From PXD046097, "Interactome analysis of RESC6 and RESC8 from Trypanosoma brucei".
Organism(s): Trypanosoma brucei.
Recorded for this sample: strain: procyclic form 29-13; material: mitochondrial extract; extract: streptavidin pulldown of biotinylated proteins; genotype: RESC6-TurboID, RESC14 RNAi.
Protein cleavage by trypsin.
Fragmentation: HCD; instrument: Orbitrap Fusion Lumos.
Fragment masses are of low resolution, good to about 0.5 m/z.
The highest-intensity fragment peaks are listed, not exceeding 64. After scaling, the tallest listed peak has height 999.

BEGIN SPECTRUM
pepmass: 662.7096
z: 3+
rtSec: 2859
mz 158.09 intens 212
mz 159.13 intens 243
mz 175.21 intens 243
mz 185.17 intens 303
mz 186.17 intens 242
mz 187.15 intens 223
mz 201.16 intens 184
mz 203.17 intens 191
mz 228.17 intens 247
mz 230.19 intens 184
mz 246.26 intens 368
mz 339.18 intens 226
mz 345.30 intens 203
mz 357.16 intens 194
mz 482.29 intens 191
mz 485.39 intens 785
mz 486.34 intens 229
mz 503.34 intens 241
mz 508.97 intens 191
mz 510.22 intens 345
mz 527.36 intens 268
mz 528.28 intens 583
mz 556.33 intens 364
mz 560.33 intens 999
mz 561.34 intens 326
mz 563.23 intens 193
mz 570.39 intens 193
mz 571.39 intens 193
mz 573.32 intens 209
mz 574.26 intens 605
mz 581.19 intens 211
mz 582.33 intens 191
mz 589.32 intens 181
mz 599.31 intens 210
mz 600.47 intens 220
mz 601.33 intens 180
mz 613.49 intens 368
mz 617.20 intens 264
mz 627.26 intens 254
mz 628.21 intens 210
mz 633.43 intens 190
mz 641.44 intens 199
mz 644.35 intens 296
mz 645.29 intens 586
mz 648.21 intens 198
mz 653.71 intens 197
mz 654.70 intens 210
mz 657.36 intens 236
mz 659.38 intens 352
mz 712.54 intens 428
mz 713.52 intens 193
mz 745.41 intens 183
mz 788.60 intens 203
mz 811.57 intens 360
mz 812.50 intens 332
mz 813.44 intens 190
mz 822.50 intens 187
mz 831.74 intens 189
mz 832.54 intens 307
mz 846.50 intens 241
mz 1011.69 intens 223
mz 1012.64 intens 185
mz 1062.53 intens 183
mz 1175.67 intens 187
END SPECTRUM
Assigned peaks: 230.19: b2 | 485.39: y4 | 486.34: y4 iso1 | 613.49: y5 | 641.44: b5 | 712.54: y6 | 713.52: y6 iso1 | 811.57: y7 | 1011.69: y9 | 1062.53: b9 | 1175.67: b10
Plausible peptides:
1. KTFTYNGYSLVVKPLQK: confident
Chemical formula: C94H148N22O25; Precursor mass error: +4.2 ppm; Backbone bonds with an ion: 8 of 16; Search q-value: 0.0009; Organism: Trypanosoma brucei; Measured neutral mass: 1985.107 Da; Order not fixed by the main ion series: K1-T2, F3-Y5, N6-Y8, P14-K17